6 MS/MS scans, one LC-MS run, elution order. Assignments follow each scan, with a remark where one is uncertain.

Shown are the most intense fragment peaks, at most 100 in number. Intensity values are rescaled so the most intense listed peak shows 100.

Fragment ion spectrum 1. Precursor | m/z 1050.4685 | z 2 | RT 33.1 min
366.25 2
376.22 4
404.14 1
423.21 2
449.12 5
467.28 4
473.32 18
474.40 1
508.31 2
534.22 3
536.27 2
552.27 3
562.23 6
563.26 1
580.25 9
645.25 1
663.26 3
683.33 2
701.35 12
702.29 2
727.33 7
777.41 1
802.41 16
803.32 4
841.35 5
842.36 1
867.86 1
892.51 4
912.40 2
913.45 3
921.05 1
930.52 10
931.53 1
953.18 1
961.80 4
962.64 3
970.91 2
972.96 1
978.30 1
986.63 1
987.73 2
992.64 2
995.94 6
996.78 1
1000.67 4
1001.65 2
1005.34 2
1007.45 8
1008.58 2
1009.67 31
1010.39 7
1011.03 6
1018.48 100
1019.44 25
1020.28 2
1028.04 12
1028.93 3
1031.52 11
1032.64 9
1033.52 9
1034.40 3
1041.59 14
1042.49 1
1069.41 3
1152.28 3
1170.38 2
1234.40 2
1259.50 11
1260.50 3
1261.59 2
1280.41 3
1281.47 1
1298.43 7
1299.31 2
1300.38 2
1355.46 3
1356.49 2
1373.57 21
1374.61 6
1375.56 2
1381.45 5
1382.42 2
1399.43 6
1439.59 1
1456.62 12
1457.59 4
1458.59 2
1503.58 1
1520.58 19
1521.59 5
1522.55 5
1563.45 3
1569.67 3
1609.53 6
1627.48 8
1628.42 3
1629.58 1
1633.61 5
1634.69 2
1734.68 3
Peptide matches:
1. C[Nethylmaleimide]HTIM[Oxidation]NC[Nethylmaleimide]TQTC[Nethylmaleimide]PK[TMT6plex] (near certain, 99%)
Bond coverage: 11 of 12
Fragment matches: 366.25 = b2; 376.22 = y1; 449.12 = b3-H2O; 467.28 = b3; 473.32 = y2; 474.40 = y2 iso1; 552.27 = a4; 562.23 = b4-H2O; 563.26 = b4-H2O iso1; 580.25 = b4; 701.35 = y3; 702.29 = y3 iso1; 727.33 = b5; 802.41 = y4; 803.32 = y4 iso1; 841.35 = b6; 842.36 = b6 iso1; 913.45 = y5-NH3; 930.52 = y5; 931.53 = y5 iso1; 1031.52 = y6; 1032.64 = y6 iso1; 1041.59 = precursor-H2O++; 1069.41 = b7; 1170.38 = b8; 1259.50 = y7; 1260.50 = y7 iso1; 1280.41 = b9-H2O; 1298.43 = b9; 1299.31 = b9 iso1; 1373.57 = y8; 1374.61 = y8 iso1; 1381.45 = b10-H2O; 1399.43 = b10; 1520.58 = y9; 1521.59 = y9 iso1; 1609.53 = b11-H2O; 1627.48 = b11; 1628.42 = b11 iso1

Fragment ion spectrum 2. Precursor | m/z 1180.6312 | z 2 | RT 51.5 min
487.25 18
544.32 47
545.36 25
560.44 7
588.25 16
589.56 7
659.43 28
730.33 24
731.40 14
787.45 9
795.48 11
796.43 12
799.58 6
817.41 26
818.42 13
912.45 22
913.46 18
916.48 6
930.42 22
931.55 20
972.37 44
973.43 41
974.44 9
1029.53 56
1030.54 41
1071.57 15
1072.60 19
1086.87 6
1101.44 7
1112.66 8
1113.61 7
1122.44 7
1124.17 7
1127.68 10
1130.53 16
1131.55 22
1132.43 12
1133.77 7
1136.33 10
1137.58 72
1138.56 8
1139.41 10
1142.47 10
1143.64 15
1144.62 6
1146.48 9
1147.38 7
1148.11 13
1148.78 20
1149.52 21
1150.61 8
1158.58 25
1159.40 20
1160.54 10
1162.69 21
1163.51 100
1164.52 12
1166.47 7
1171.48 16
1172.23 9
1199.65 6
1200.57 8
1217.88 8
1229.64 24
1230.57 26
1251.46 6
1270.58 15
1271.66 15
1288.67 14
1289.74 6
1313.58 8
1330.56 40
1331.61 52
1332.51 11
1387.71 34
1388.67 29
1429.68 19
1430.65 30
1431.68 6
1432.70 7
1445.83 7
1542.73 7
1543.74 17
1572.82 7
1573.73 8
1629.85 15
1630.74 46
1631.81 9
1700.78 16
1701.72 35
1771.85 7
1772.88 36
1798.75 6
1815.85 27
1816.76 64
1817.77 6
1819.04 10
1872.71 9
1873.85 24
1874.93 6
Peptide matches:
1. [TMT6plex]-QETAASLVTSAVGQQN[Deamidated]GNVVR at M+1 (very likely, 85%)
Bond coverage: 11 of 20
Fragment matches: 487.25 = b2 or y4; 544.32 = y5; 588.25 = b3; 659.43 = y6 or b4; 730.33 = b5; 731.40 = b5 iso1; 787.45 = y7; 817.41 = b6; 818.42 = b6 iso1; 912.45 = b7-H2O; 930.42 = b7; 972.37 = y9; 1029.53 = b8; 1030.54 = b8 iso1; 1071.57 = y10; 1112.66 = b9-H2O; 1130.53 = b9; 1142.47 = y11; 1199.65 = b10-H2O; 1200.57 = b10-NH3; 1229.64 = y12; 1270.58 = b11-H2O; 1288.67 = b11; 1289.74 = b11 iso1; 1313.58 = y13-NH3; 1330.56 = y13; 1387.71 = b12; 1388.67 = b12 iso1; 1429.68 = y14; 1542.73 = y15; 1572.82 = b14; 1573.73 = b14 iso1; 1629.85 = y16; 1700.78 = y17 or b15; 1771.85 = y18; 1798.75 = b16-NH3; 1815.85 = b16

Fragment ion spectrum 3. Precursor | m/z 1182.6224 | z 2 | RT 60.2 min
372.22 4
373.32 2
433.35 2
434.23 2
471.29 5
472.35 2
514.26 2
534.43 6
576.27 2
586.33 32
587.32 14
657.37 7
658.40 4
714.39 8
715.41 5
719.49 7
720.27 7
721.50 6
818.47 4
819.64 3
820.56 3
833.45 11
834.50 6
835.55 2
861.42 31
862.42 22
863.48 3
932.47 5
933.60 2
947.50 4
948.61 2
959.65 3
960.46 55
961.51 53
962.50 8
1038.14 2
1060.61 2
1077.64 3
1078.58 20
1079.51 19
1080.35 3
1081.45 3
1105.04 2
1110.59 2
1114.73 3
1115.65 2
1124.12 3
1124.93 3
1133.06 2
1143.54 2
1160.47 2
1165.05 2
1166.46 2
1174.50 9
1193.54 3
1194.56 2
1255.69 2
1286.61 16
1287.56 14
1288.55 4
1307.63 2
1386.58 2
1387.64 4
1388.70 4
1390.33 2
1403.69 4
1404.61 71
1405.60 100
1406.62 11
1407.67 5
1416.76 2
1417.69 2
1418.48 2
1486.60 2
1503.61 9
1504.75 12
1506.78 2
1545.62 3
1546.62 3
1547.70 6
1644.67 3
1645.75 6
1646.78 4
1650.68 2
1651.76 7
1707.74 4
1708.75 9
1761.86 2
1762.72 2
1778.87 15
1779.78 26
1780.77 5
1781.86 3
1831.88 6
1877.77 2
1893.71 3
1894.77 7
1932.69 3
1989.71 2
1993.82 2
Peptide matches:
1. [TMT6plex]-AAVDAGFVPNDMQ[Deamidated]VGQTGK[TMT6plex] (very likely, 85%)
2. [TMT6plex]-AAVDAGFVPNDMQVGQ[Deamidated]TGK[TMT6plex] (long shot, 15%)
Bond coverage: 14 of 18
Fragment matches (best match): 372.22 = b2; 433.35 = y2; 471.29 = b3; 472.35 = b3 iso1; 534.43 = y3; 586.33 = b4; 587.32 = b4 iso1; 657.37 = b5; 714.39 = b6; 715.41 = b6 iso1; 719.49 = y5; 818.47 = y6; 833.45 = a7; 861.42 = b7; 862.42 = b7 iso1; 932.47 = a8; 947.50 = y7; 948.61 = y7 iso1; 960.46 = b8; 1078.58 = y8; 1174.50 = precursor-NH3++; 1193.54 = y9; 1194.56 = y9 iso1; 1286.61 = b11; 1287.56 = b11 iso1; 1387.64 = y11-NH3; 1404.61 = y11; 1503.61 = y12; 1645.75 = b14; 1646.78 = b14 iso1; 1707.74 = y14; 1761.86 = y15-NH3; 1762.72 = y15-NH3 iso1; 1778.87 = y15

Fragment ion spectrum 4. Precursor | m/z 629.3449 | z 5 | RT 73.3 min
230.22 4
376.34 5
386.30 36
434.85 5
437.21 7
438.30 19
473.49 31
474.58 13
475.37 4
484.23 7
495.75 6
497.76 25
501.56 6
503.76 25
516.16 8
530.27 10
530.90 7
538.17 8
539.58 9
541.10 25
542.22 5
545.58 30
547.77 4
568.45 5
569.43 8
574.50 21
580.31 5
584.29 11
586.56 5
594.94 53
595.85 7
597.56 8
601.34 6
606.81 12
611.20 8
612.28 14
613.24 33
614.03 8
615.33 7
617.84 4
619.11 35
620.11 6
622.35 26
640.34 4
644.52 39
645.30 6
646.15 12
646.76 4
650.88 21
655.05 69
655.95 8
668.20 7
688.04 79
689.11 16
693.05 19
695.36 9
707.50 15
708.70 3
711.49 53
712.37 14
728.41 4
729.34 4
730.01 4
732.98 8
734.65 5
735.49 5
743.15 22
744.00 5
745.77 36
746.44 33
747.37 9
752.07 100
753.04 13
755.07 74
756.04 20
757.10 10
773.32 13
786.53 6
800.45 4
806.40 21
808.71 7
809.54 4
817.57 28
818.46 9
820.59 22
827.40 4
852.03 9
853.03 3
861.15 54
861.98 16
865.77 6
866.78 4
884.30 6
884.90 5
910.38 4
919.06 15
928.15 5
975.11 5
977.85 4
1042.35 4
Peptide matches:
1. [TMT6plex]-ALK[TMT6plex]PPC[Nethylmaleimide]DLSMQSVEIAGTTDGIRR at M+1 (near certain, 99%)
Bond coverage: 10 of 23
Fragment matches: 386.30 = a2 or b3++; 438.30 = y8++; 530.27 = y10++; 545.58 = y15+++; 574.50 = y16+++; 594.94 = y11++; 597.56 = b6++; 612.28 = y17+++; 644.52 = y12++; 655.05 = b7++; 688.04 = y13++; 711.49 = b8++; 752.07 = y14++; 755.07 = b9++; 800.45 = y7-H2O; 817.57 = y15++; 820.59 = b10++; 861.15 = y16++; 919.06 = b12-H2O++; 928.15 = b12++; 975.11 = y18++

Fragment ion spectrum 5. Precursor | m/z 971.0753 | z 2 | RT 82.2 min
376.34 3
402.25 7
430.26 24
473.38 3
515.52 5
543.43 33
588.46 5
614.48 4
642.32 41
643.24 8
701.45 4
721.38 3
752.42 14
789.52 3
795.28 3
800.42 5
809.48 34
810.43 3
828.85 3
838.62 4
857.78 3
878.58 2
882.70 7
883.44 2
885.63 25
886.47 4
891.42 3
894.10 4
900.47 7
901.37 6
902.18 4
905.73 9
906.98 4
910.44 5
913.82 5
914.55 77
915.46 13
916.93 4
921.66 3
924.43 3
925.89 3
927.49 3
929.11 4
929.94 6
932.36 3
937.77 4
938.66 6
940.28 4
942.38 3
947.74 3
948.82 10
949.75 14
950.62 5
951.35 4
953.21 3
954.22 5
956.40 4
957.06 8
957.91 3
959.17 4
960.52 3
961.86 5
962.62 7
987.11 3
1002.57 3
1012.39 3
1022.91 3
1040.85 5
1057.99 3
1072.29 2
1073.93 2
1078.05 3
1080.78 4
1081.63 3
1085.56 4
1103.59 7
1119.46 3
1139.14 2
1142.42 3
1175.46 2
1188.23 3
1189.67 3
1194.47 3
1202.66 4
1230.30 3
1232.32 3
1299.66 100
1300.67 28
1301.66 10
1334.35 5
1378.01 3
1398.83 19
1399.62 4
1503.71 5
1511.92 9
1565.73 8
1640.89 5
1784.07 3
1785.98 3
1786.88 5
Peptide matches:
1. [TMT6plex]-AEIVPVTTTVLDD[Dehydrated]K[TMT6plex] (likely, 65%)
2. [TMT6plex]-AEIVPVTTTVLD[Dehydrated]DK[TMT6plex] (long shot, 25%)
Fragment matches (best match): 376.34 = y1; 402.25 = a2; 430.26 = b2; 473.38 = y2; 543.43 = b3; 588.46 = y3; 614.48 = a4; 642.32 = b4; 643.24 = b4 iso1; 701.45 = y4; 721.38 = b5-H2O; 800.42 = y5; 838.62 = b6; 883.44 = y6-H2O; 921.66 = b7-H2O; 1002.57 = y7; 1085.56 = y8-H2O; 1103.59 = y8; 1202.66 = y9; 1299.66 = y10; 1300.67 = y10 iso1; 1398.83 = y11; 1511.92 = y12; 1565.73 = b13; 1640.89 = y13

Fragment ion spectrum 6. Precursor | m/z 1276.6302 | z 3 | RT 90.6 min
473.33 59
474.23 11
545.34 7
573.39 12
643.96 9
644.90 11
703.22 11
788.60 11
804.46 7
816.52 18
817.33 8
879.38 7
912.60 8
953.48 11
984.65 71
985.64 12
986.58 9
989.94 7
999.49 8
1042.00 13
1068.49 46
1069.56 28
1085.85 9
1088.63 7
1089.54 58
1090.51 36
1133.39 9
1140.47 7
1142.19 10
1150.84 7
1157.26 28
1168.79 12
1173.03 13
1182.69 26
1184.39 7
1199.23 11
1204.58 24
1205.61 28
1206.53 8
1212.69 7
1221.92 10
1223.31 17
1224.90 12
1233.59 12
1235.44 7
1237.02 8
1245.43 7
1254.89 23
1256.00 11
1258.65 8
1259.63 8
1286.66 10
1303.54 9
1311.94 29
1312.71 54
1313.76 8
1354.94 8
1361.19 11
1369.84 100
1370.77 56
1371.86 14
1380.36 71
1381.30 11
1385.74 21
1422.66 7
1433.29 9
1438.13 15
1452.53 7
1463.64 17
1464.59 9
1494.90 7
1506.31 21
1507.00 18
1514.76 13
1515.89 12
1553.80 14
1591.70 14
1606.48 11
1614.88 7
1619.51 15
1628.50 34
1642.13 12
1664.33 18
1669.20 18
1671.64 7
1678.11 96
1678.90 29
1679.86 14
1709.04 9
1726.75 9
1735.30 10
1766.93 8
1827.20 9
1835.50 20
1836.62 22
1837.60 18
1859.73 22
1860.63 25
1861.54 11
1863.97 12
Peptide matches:
1. [TMT6plex]-EWTGLHDAFVETEDFK[TMT6plex]GSDDGC[Nethylmaleimide]TMVPK[TMT6plex] at M+1 (near certain, 99%)
Bond coverage: 16 of 26
Fragment matches: 473.33 = y2; 474.23 = y2 iso1; 643.96 = b9++; 804.46 = y5; 816.52 = b5; 817.33 = b5 iso1; 953.48 = b6; 984.65 = y13++; 1042.00 = y14++; 1068.49 = b7; 1069.56 = b7 iso1; 1089.54 = y7; 1090.51 = y7 iso1; 1157.26 = y16++ or y26+++; 1182.69 = b16++; 1204.58 = y8; 1212.69 = y17-H2O++; 1254.89 = b18++; 1258.65 = a9; 1286.66 = b9; 1369.84 = b20++; 1380.36 = y20++; 1385.74 = b10; 1438.13 = y21++; 1463.64 = y11; 1464.59 = y11 iso1; 1506.31 = y22++; 1514.76 = b11; 1515.89 = b11 iso1; 1553.80 = b23-H2O++ or y23-H2O++; 1628.50 = b24++; 1678.11 = b25++; 1735.30 = y26++; 1859.73 = b14; 1860.63 = b14 iso1

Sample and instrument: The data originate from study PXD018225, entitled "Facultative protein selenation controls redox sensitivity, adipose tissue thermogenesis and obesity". Sample: Mus musculus. Digest: trypsin. Precursors were fragmented using CID; instrument: LTQ Orbitrap Velos. Fragments were measured at unit resolution, so match them within 0.5 m/z.